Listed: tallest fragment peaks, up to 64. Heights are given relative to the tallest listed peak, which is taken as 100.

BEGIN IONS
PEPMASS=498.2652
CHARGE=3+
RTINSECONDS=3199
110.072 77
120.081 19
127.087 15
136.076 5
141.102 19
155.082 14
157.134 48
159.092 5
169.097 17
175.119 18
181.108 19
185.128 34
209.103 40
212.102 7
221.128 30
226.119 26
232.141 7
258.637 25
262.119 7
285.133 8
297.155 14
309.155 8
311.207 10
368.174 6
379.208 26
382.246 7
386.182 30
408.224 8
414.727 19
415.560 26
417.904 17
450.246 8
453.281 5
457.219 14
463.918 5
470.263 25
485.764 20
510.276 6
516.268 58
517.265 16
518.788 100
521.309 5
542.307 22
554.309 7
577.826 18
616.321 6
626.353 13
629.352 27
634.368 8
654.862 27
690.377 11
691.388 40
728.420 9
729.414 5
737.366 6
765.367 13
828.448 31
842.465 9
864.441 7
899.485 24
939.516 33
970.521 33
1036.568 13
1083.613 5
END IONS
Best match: TFHAPPNVLHFGR
Match probability: 0.99
Alternatives: n/a
Modifications: none
Chemical formula: C70H101N21O16
Monoisotopic mass: 1491.7735 Da
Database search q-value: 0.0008
Taxon: Paracoccus denitrificans
Order taken from the database: T1-F2
Ion assignments:
- 175.119: y1 +R
- 232.141: y2 +G
- 379.208: y3 +F
- 516.268: y4 +H
- 258.637: y4(2+)
- 629.352: y5 +L
- 728.420: y6 +V
- 842.465: y7 +N
- 939.516: y8 +P
- 470.263: y8(2+)
- 1036.568: y9 +P
- 518.788: y9(2+)
- 554.309: y10(2+) +A
- 415.560: y11(3+) +H
- 386.182: b3 +TFH
- 457.219: b4 +A
- 765.367: b7 +PPN
- 864.441: b8 +V
- 510.276: y9-NH3(2+)
- 368.174: b3-H2O
- 221.128: a2
- 141.102: int(AP-CO)
- 169.097: int(AP)
- 181.108: int(HA-CO)
- 209.103: int(HA)
- 212.102: int(PN)
- 285.133: int(FH)
- 309.155: int(PPN)
- 408.224: int(PPNV)
- 521.309: int(PPNVL)
- 110.072: Imm-H
- 120.081: Imm-F

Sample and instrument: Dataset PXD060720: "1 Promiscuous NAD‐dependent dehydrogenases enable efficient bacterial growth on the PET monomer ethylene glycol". Sample source (organism): Paracoccus denitrificans SD1. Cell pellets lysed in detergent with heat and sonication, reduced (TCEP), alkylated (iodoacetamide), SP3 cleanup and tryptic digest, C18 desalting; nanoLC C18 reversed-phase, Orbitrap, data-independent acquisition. Sample details: material: cells. Proteolysis was carried out with trypsin. Spectra were recorded on Orbitrap Exploris 480 using HCD fragmentation.